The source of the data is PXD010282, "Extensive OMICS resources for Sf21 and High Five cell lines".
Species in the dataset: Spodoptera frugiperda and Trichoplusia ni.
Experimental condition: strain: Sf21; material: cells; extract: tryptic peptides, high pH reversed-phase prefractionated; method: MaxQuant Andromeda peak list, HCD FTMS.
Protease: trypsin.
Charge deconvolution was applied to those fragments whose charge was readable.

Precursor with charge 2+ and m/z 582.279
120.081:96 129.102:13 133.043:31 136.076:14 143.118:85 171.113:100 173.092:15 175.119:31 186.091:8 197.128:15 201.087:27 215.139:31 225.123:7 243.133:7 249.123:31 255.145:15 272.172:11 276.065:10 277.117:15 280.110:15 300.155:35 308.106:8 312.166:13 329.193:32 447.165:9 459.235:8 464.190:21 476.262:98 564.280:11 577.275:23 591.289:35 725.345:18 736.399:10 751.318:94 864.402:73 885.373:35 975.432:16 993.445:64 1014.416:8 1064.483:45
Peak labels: Imm-F = 120.081 | Imm-C(cam) = 133.043 | a2+ = 143.118 | b2+ = 171.113 | internal AE-CO = 173.092 | y1+ = 175.119 | internal AE = 201.087 | internal EL-CO = 215.139 | internal EL-H2O = 225.123 | internal EL = 243.133 | y2-NH3+ = 255.145 | y2+ = 272.172 | internal C(+57.02)D = 276.065 | b3+ = 300.155 | y3-NH3+ = 312.166 | y3+ = 329.193 | y4-NH3+ = 459.235 | y4+ = 476.262 | y5+ = 591.289 | y6+ = 751.318 | y7+ = 864.402 | y8-H2O+ = 975.432 | y8+ = 993.445 | y9+ = 1064.483
Match: VAELC(+57.02)DFGPR
ID confidence: very high
Modifications: carbamidomethylation on C5
Share of listed intensity explained: 79%
Bonds covered: 9 of 9
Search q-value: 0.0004
From protein: Clathrin light chain (LOC118263369, A0A9R0CW50)
Position in protein: 166-175
Taxon: Spodoptera frugiperda
Neutral mass: 1162.543 Da
Order not shown by the fragments: none